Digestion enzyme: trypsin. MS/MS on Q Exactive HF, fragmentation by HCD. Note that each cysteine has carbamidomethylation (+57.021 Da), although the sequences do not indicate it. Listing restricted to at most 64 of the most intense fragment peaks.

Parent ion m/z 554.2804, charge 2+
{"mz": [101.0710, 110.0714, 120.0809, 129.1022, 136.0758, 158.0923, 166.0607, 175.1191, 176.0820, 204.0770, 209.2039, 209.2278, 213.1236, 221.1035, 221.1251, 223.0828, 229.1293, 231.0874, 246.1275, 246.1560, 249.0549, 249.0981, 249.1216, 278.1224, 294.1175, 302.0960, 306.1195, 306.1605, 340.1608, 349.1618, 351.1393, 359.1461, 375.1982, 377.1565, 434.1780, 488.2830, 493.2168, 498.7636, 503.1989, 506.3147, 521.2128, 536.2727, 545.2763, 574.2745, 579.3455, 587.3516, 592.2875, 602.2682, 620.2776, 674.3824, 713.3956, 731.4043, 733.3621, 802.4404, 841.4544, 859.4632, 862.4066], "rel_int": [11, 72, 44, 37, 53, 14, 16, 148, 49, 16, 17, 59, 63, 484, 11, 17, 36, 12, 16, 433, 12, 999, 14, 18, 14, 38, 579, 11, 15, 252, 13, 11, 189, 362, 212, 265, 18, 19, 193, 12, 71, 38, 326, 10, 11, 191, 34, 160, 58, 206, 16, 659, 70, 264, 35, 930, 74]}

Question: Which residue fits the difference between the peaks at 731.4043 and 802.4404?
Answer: The gap equals 71.0361 and corresponds to alanine (A), which has a residue mass of 71.0371.

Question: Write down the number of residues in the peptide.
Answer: 11 residues long.

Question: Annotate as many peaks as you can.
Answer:
* 175.1191 = y1+
* 246.1560 = y2+
* 375.1982 = y3+
* 488.2830 = y4+
* 587.3516 = y5+
* 674.3824 = y6+
* 731.4043 = y7+
* 802.4404 = y8+
* 859.4632 = y9+
* 498.7636 = y10++
* 249.0981 = b2+
* 306.1195 = b3+
* 377.1565 = b4+
* 434.1780 = b5+
* 521.2128 = b6+
* 620.2776 = b7+
* 733.3621 = b8+
* 862.4066 = b9+
* 158.0923 = y1-NH3+
* 229.1293 = y2-NH3+
* 713.3956 = y7-H2O+
* 841.4544 = y9-H2O+
* 231.0874 = b2-H2O+
* 359.1461 = b4-H2O+
* 503.1989 = b6-H2O+
* 602.2682 = b7-H2O+
* 221.1035 = a2+
* 278.1224 = a3+
* 349.1618 = a4+
* 493.2168 = a6+
* 592.2875 = a7+
* 545.2763 = prec-H2O++
* 101.0710 = imm(Q)
* 110.0714 = imm(H)

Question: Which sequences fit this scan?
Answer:
#1 [Gln->pyro-Glu]-QHGAGSVIEAR (0.99)

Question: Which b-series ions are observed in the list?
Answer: b2, b3, b4, b5, b6, b7, b8 and b9.